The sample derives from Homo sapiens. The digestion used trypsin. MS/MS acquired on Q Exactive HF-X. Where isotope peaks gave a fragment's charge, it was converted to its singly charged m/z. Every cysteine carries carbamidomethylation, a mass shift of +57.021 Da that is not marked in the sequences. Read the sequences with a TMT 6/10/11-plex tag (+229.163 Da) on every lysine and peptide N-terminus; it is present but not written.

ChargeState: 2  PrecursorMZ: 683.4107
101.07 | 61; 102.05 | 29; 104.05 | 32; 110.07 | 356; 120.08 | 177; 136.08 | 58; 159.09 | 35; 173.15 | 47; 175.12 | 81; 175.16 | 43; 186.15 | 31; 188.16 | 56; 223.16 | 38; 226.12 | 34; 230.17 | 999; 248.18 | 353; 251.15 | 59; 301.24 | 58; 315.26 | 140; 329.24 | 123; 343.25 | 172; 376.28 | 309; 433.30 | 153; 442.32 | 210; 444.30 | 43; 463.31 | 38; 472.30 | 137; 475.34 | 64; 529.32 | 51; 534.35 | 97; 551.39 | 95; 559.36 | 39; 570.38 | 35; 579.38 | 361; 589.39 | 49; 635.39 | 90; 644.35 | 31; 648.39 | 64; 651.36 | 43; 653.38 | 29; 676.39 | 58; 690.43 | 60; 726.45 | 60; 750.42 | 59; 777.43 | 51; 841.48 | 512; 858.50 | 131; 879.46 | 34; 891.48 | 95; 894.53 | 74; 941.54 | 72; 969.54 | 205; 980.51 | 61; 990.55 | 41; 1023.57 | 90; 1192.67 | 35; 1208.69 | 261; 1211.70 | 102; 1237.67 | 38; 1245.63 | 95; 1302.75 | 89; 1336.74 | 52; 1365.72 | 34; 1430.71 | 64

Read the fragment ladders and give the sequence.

The precursor ion at m/z 683.4107 carries charge 2+, so its neutral mass is 1364.807 Da.

y ladder (C-terminus first), start = water + proton (19.018):
y1 376.28: +357.26 = K(+229.16)
y2 475.34: +99.06 = V
y3 589.39: +114.05 = N
y4 690.43: +101.04 = T
y6 894.53: +204.10 = a gap that could be F + G
y7 1023.57: +129.04 = E
From the end of the y ladder to the whole peptide (MH+): 342.24 = L/I with the terminal +229.16

b fragments, read from the N-terminus, starting with one proton (1.007):
b1 343.25: +342.24 = L/I with the terminal +229.16
b2 472.30: +129.05 = E
b3 529.32: +57.02 = G
b4 676.39: +147.07 = F
b5 777.43: +101.04 = T
b6 891.48: +114.05 = N
b7 990.55: +99.07 = V
From the last b ion to the whole peptide (MH+, less water): 357.25 = K(+229.16)

The match is IEGFTNVK (calculated mass 1364.807 Da). Note that the steps do not separate L from I.

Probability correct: 99%
Peak identities: immonium E (102.05); immonium F (120.08); tag ion (230.17); a1+ (315.26); b1+ (343.25); y1+ (376.28); a2+ (444.30); b2+ (472.30); y2+ (475.34); b3+ (529.32); y3+ (589.39); a4+ (648.39); b4+ (676.39); y4+ (690.43); b5+ (777.43); b6+ (891.48); y6+ (894.53); b7+ (990.55); y7+ (1023.57)